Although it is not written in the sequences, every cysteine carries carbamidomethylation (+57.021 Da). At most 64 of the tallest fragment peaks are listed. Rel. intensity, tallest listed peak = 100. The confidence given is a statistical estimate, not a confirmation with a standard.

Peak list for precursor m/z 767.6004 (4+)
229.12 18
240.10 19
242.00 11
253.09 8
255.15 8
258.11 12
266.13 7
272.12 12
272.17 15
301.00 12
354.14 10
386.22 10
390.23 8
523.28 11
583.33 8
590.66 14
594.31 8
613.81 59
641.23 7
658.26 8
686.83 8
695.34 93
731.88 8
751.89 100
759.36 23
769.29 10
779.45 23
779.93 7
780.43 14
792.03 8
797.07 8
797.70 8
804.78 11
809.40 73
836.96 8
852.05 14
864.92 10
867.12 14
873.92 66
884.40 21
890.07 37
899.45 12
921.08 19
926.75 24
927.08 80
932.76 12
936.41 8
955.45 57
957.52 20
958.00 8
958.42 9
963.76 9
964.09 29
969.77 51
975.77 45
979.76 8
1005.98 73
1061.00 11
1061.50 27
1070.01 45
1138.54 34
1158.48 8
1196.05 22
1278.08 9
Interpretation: (carb)-VEQNYDHQTYEDLYGNRGTFAHNPR (40%)
Precursor neutral mass: 3066.372 Da
Matched peaks: 229.12 (internal DL); 240.10 (internal EQ-H2O); 253.09 (internal DH); 255.15 (y2-NH3); 258.11 (internal EQ); 266.13 (internal HQ); 272.12 (b2); 272.17 (y2); 386.22 (y3); 523.28 (y4); 594.31 (y5); 613.81 (y11++); 686.83 (y12-NH3++); 695.34 (y12++); 751.89 (y13++); 759.36 (y19+++); 797.70 (y20+++); 809.40 (y14++); 852.05 (y21+++); 864.92 (y15-H2O++); 873.92 (y15++); 890.07 (y22+++); 899.45 (y8); 955.45 (y16++); 975.77 (y24+++); 1005.98 (y17++); 1061.00 (y18-H2O++); 1061.50 (y18-NH3++); 1070.01 (y18++); 1138.54 (y19++); 1158.48 (b9); 1196.05 (y20++)

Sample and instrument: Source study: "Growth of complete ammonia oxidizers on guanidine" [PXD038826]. The sample is from Candidatus Nitrospira inopinata. Enzymatic digestion was performed using trypsin. Recorded with HCD fragmentation (instrument: Q Exactive HF).